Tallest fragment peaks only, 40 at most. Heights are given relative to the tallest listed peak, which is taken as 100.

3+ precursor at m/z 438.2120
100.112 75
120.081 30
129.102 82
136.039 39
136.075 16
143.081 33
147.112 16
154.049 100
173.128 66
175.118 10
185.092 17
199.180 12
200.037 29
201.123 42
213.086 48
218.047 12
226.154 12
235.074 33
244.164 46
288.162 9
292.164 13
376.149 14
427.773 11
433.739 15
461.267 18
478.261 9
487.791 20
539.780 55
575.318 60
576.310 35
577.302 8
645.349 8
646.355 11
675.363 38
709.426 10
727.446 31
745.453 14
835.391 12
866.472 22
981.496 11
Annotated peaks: y1 147.11 | y2 244.16 | y4 478.26 | y5 575.32 | y5^2 288.16 | y7 866.47 | y7^2 433.74 | y8 981.50 | y9^2 539.78 | b2 235.07 | y1-H2O 129.10 | y2-H2O 226.15 | int. PDY 376.15 | F immonium 120.08 | Y immonium 136.08
Suggested sequence: SM(+15.99)PDYKPSFPK (confident)
Mods: oxidation on M2 | Elemental formula: C60H89N13O18S | Precursor error: -2.1 ppm | Backbone bonds with an ion: 7 of 10 | Organism: Homo sapiens | Stretches of unproven order: S1-M2, Y5-K6, S8-F9

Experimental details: Sample species: Homo sapiens. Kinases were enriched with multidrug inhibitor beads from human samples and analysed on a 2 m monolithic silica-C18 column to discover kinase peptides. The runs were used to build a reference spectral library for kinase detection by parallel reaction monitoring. Sample conditions: extract: multidrug inhibitor bead kinase enrichment; method: 2 m monolithic silica-C18 column, Q Exactive. Dissociation method: HCD.